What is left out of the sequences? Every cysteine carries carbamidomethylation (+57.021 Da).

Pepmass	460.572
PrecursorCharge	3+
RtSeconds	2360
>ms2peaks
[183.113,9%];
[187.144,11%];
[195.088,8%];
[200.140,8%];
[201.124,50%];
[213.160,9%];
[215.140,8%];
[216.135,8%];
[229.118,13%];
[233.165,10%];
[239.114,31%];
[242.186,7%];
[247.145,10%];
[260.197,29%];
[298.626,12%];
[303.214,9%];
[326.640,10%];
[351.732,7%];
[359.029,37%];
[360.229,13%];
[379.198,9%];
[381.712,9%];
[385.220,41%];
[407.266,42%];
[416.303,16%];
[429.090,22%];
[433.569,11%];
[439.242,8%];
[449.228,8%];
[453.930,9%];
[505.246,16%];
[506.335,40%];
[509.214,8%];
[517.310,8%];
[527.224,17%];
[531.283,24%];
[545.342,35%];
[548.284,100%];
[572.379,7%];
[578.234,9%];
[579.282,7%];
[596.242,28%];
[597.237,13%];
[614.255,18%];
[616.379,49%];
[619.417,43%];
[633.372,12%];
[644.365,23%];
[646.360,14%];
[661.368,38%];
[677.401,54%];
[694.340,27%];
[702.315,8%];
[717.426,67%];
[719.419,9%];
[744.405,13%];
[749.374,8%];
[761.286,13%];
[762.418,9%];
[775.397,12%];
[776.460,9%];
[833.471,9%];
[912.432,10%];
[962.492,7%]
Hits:
* THSSNSM[Oxidation]LVFLK | 0.99
Backbone bonds with an ion: 7 of 11 | Protein: Dyslexia-associated protein KIAA0319-like protein (KIAA0319L, Q8IZA0) | Position in protein: 121-132 | Protein's organism: Homo sapiens | Observed mass: 1378.694 Da
Fragment annotation:
239.114	b2
242.186	y2-H2O
260.197	y2
298.626	b6-H2O^2+
360.229	int LVF
407.266	y3
439.242	parent-CH4SO^3+
506.335	y4
509.214	b5-H2O
527.224	b5
596.242	b6-H2O
614.255	b6
619.417	y5
761.286	b7

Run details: The sample originates from Homo sapiens. Conditions of this sample: health: colorectal cancer. Protease for the digest: trypsin. The instrument was Q Exactive, and the fragmentation method was HCD.